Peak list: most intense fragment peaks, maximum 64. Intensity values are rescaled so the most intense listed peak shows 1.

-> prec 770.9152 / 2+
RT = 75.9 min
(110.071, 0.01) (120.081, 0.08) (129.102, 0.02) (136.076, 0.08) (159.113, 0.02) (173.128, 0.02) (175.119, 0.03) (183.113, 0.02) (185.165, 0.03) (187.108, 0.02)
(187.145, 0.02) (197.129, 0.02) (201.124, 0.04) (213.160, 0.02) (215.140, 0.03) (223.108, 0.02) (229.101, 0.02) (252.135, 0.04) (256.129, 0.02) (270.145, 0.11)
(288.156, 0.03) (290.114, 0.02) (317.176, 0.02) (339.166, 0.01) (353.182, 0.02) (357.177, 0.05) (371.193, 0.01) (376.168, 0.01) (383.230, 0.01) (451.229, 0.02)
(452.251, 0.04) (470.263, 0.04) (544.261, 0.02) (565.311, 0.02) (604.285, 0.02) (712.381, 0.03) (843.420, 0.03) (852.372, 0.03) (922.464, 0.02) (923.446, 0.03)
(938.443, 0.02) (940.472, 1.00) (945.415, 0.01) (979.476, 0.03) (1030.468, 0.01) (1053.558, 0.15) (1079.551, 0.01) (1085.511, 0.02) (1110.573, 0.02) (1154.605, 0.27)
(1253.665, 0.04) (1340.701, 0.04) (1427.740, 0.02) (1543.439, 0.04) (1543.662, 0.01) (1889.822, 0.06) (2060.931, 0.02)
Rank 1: ISSVTLPMFSVFGR - confident
Explained intensity: 74%; Bonds covered: 10 of 13; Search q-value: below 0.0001; Neutral mass: 1539.816 Da
Peaks accounted for: 120.081 = immonium F; 159.113 = int SV-CO; 173.128 = a_2; 175.119 = y_1; 183.113 = b_2-H2O; 187.108 = int SV; 187.145 = int TL-CO; 197.129 = int TL-H2O; 201.124 = b_2; 215.140 = int TL; 229.101 = int PM; 270.145 = b_3-H2O; 288.156 = b_3; 376.168 = int PMF; 470.263 = b_5-H2O; 565.311 = y_5; 712.381 = y_6; 843.420 = y_7; 922.464 = y_8-H2O; 923.446 = y_8-NH3; 940.472 = y_8; 1053.558 = y_9; 1154.605 = y_10; 1253.665 = y_11; 1340.701 = y_12; 1427.740 = y_13

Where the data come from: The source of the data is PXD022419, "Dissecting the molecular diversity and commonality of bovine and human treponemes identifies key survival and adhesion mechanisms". Recorded for this sample: organism: Treponema phagedenis; material: cell pellet. The enzyme used for digestion was trypsin. Instrument used: Q Exactive.